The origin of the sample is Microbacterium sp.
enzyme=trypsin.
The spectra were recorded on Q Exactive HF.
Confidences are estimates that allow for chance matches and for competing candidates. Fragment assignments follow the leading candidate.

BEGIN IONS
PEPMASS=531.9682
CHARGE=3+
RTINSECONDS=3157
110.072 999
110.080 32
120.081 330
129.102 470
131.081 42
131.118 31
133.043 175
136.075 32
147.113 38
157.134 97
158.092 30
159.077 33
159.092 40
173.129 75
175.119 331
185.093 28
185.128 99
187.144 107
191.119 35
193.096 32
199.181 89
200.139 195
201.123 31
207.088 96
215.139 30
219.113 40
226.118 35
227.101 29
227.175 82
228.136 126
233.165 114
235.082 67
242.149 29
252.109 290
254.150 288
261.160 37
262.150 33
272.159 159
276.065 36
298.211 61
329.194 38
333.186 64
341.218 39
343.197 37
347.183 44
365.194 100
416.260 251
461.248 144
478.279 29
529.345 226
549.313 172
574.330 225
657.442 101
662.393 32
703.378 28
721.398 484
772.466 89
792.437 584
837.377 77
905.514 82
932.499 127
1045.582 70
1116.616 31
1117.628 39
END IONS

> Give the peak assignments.
175.119 y1 +R; 416.260 y4 +GAL; 529.345 y5 +L; 657.442 y6 +K; 772.466 y7 +D; 932.499 y8 +C[Carbamidomethyl]; 1045.582 y9 +I; 1116.616 y10 +A; 252.109 b2 +HN; 365.194 b3 +I; 478.279 b4 +L; 549.313 b5 +A; 662.393 b6 +I; 158.092 y1-NH3; 235.082 b2-NH3; 347.183 b3-H2O; 461.248 b4-NH3; 242.149 internal LGA; 298.211 internal ILA; 341.218 internal NIL; 110.072 imm. H; 133.043 imm. C(cam); 1117.628 y10 isotope

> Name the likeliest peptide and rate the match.
- HNILAIC[Carbamidomethyl]DKLGALR [secure, 99%]
Probably mixed in: ASIAFLQASR, charge 2, m/z 532.30; its peaks: 159.077 b2; 262.150 y2; 272.159 b3; 333.186 y3; 343.197 b4; 574.330 y5; 721.398 y6; 792.437 y7; 905.514 y8